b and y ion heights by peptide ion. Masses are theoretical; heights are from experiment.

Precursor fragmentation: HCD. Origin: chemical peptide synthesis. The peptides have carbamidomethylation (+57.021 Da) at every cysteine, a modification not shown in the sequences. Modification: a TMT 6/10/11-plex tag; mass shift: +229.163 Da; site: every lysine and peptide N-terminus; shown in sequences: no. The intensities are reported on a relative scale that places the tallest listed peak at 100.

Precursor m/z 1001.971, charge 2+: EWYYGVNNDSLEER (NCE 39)
175.119/50 y1
304.162/55 y2
359.213/100 b1
433.204/5 y3
545.292/51 b2
546.288/15 y4
633.320/90 y5
708.355/53 b3
748.347/7 y6
862.390/6 y7
871.419/21 b4
928.440/30 b5
976.433/12 y8
1027.509/16 b6
1075.501/5 y9
1132.523/21 y10
1141.552/5 b7
1295.586/16 y11
1370.621/7 b9
1458.650/14 y12
1644.729/10 y13

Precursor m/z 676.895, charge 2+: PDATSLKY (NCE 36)
182.081/1 y1
327.223/1 b1
442.250/100 b2
513.287/23 b3
539.339/42 y2
586.358/36 b7^2
614.335/25 b4
652.423/17 y3
701.367/32 b5
739.455/29 y4
814.451/24 b6
840.503/21 y5
911.540/57 y6
1026.567/10 y7

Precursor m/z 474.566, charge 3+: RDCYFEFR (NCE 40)
175.119/66 y1
193.639/13 b1^2
251.153/36 b2^2
322.187/100 y2
331.168/22 b3^2
386.271/4 b1
412.700/23 b4^2
451.230/34 y3
486.234/23 b5^2
501.298/31 b2
550.755/23 b6^2
598.298/52 y4
661.329/5 b3
761.362/17 y5
824.392/7 b4
921.392/11 y6
971.461/4 b5
1036.419/9 y7
1100.503/2 b6

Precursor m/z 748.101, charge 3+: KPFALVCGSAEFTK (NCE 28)
294.218/12 b1^2
376.276/20 y1
416.278/4 b3^2
451.797/18 b4^2
477.323/30 y2
484.766/1 y7^2
508.339/63 b5^2
557.873/100 b6^2
564.781/10 y8^2
587.428/18 b1
614.316/6 y9^2
624.392/50 y3
637.888/84 b7^2
666.399/24 b8^2
709.915/49 b9^2
745.434/39 b10^2
753.434/37 y4
809.955/52 b11^2
824.472/24 y5
828.437/6 y13^2
883.489/14 b12^2
902.586/3 b4
911.504/13 y6
934.013/5 b13^2
968.525/43 y7
1015.670/8 b5
1114.739/12 b6
1128.556/33 y8
1227.624/9 y9
1274.770/2 b7
1340.708/2 y10
1655.866/2 y13

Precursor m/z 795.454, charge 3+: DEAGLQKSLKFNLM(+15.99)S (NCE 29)
345.197/100 b1
474.240/50 b2
600.853/100 b7^2
644.369/50 b8^2
879.540/50 b10^2

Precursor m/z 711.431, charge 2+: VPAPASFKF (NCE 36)
329.239/100 b1
426.291/5 b2
463.271/12 y6^2
497.328/12 b3
498.789/2 y7^2
523.344/18 y2
547.316/2 y8^2
628.892/3 b8^2
665.418/1 b5
670.413/10 y3
752.450/2 b6
757.445/16 y4
828.482/6 y5
899.519/1 b7
925.534/38 y6
996.572/8 y7
1093.624/67 y8

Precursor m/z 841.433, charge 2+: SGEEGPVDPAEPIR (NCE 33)
175.119/7 y1
317.202/4 b1
374.224/2 b2
385.256/15 y3
503.266/7 b3
632.309/10 b4
682.388/100 y6
689.330/6 b5
885.452/4 b7
993.536/1 y9
1000.478/49 b8
1050.558/3 y10
1179.600/1 y11
1297.611/3 b11

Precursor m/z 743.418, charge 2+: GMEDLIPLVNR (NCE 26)
175.119/42 y1
287.192/14 b1
289.162/8 y2
388.230/3 y3
418.232/14 b2
547.275/21 b3
598.367/49 y5
662.302/100 b4
711.451/10 y6
775.386/28 b5
824.535/65 y7
888.470/73 b6
939.562/11 y8
1068.605/7 y9
1098.607/6 b8
1197.675/4 b9
1199.645/5 y10
1311.718/5 b10